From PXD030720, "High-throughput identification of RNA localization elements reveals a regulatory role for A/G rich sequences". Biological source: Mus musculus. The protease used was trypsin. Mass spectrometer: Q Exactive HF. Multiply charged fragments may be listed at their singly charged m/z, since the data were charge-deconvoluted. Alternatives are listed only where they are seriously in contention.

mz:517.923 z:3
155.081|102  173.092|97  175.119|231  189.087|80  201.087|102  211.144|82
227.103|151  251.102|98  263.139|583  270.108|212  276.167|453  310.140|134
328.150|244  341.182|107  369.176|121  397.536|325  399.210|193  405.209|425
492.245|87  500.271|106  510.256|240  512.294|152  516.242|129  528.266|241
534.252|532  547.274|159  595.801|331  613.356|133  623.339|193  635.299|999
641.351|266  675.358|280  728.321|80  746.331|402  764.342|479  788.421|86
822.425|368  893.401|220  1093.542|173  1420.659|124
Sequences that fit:
1. LPETSLFETEETR | 99%
Modified residues: none | Monoisotopic mass: 1550.7464 Da | Intensity explained: 62% | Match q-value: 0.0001 | From protein: Lysine--tRNA ligase (Kars1, Q99MN1) | Taxon: Mus musculus | Observed mass: 1550.747 Da | Order taken from the database: L1-P2, E3-S5
Peak annotations:
155.081|102 [unknown]  173.092|97 [unknown]  175.119|231 [y1]  189.087|80 [internal TS]  201.087|102 [unknown]  211.144|82 [b2]
227.103|151 [internal PE]  251.102|98 [unknown]  263.139|583 [unknown]  270.108|212 [unknown]  276.167|453 [y2]  310.140|134 [internal PET-H2O]
328.150|244 [internal PET]  341.182|107 [unknown]  369.176|121 [unknown]  397.536|325 [unknown]  399.210|193 [unknown]  405.209|425 [y3]
492.245|87 [unknown]  500.271|106 [a5]  510.256|240 [b5-H2O]  512.294|152 [unknown]  516.242|129 [y4-H2O]  528.266|241 [b5]
534.252|532 [y4]  547.274|159 [unknown]  595.801|331 [unknown]  613.356|133 [a6]  623.339|193 [b6-H2O]  635.299|999 [y5]
641.351|266 [b6]  675.358|280 [unknown]  728.321|80 [unknown]  746.331|402 [y6-H2O]  764.342|479 [y6]  788.421|86 [b7]
822.425|368 [unknown]  893.401|220 [y7-H2O]  1093.542|173 [unknown]  1420.659|124 [y12-H2O]